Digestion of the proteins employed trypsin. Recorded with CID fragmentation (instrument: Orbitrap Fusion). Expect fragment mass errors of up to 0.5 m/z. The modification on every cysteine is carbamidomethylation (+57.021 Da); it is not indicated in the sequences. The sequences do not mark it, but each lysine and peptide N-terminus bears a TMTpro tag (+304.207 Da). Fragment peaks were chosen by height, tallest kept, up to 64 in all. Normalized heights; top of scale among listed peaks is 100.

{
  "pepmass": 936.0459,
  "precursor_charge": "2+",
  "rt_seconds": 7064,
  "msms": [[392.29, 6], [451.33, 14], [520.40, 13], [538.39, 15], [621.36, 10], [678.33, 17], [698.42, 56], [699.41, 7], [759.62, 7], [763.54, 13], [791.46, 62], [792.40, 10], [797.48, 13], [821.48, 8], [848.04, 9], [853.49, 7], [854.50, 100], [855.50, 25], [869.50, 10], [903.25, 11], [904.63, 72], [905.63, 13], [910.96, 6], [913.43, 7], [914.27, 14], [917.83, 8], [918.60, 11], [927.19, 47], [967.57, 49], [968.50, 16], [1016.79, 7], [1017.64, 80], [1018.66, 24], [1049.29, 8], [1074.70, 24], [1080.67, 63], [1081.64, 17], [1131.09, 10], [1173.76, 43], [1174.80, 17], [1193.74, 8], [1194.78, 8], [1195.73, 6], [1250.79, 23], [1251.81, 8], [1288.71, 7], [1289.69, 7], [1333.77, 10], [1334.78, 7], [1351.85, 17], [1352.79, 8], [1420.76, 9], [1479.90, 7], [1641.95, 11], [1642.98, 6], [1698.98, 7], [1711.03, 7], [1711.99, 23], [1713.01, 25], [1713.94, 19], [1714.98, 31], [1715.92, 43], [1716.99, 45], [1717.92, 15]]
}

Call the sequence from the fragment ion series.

The 2+ precursor ion, m/z 936.0459, has neutral mass 1870.077 Da.

y series, C-terminal residue first, counted from water plus a proton (19.018):
y1 451.33: +432.31 = K(+304.21)
y2 538.39: +87.06 = S
y3 698.42: +160.03 = C(+57.02)
y4 797.48: +99.06 = V
y5 854.50: +57.02 = G
y6 967.57: +113.07 = L/I
y7 1080.67: +113.10 = L/I
y8 1193.74: +113.07 = L/I
y9 1250.79: +57.05 = G
y10 1351.85: +101.06 = T
y11 1479.90: +128.05 = Q
What is left from the last y ion to MH+: 391.18 = S with the terminal +304.21

With a proton (1.007) as the starting point, the b ladder from the N-terminus reads:
b1 392.29: +391.28 = S with the terminal +304.21
b3 621.36: +229.07 = tentatively D + N, or Q + T, order unknown
b4 678.33: +56.97 = G
b5 791.46: +113.13 = L/I
b6 904.63: +113.17 = L/I
b7 1017.64: +113.01 = L/I
b8 1074.70: +57.06 = G
b9 1173.76: +99.06 = V
b10 1333.77: +160.01 = C(+57.02)
b11 1420.76: +86.99 = S
Last b -> MH+ - H2O (whole peptide): 432.31 = K(+304.21)

Calculated mass 1870.084 Da; matched peptide SQTGILLGVCSK. The ladders do not distinguish L from I.

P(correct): 0.99
Ion assignments:
854.50: y5
1017.64: b7
904.63: b6
1080.67: y7
791.46: b5
698.42: y3
967.57: y6
927.19: p-H2O 2+
1173.76: b9
855.50: y5 13C
1018.66: b7 13C
1074.70: b8
1250.79: y9
1351.85: y10
1174.80: b9 13C
1081.64: y7 13C
678.33: b4
968.50: y6 13C
538.39: y2
451.33: y1
797.48: y4
905.63: b6 13C
763.54: a5
520.40: b2 or y2-H2O
621.36: b3
792.40: b5 13C
1333.77: b10
1420.76: b11
1251.81: y9 13C
1352.79: y10 13C
1193.74: y8
699.41: y3 13C
1479.90: y11
392.29: b1